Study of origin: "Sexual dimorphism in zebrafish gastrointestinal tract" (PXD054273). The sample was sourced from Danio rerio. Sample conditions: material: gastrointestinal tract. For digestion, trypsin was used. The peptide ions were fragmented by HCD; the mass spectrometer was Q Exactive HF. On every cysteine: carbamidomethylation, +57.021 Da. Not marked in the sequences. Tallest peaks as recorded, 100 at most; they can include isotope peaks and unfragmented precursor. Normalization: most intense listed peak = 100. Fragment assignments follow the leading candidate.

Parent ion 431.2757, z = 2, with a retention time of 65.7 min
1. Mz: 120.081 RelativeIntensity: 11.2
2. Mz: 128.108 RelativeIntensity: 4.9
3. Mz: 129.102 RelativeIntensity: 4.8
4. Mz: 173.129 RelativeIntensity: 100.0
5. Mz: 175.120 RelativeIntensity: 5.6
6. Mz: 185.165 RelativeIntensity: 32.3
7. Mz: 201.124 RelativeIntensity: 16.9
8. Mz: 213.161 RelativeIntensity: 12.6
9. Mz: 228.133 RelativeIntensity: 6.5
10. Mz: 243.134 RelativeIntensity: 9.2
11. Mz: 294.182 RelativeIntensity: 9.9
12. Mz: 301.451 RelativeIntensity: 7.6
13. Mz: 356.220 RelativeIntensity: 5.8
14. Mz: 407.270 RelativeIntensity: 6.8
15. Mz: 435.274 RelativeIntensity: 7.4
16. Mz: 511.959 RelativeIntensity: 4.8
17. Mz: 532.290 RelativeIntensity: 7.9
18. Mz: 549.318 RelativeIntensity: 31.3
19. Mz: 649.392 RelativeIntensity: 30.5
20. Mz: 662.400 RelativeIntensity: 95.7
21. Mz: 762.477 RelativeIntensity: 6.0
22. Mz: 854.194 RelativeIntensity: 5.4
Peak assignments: imm(F) (120.081), y1-H2O (129.102), a2 (185.165), b2 (213.161), y2 (294.182), int ILE (356.220), y3 (407.270), y5 (649.392), y6 (762.477)
ID: VILELFK (98%)
Modifications: none; Molecular formula: C43H72N8O10; Error: -0.3 ppm; Backbone bonds with an ion: 4 of 6; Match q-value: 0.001; Protein match: Telomerase protein component 1 (tep1, A0A8M3AXG0); Position in protein: 561-567; Precursor neutral mass: 860.537 Da; Order not fixed by the main ion series: L3-E4, F6-K7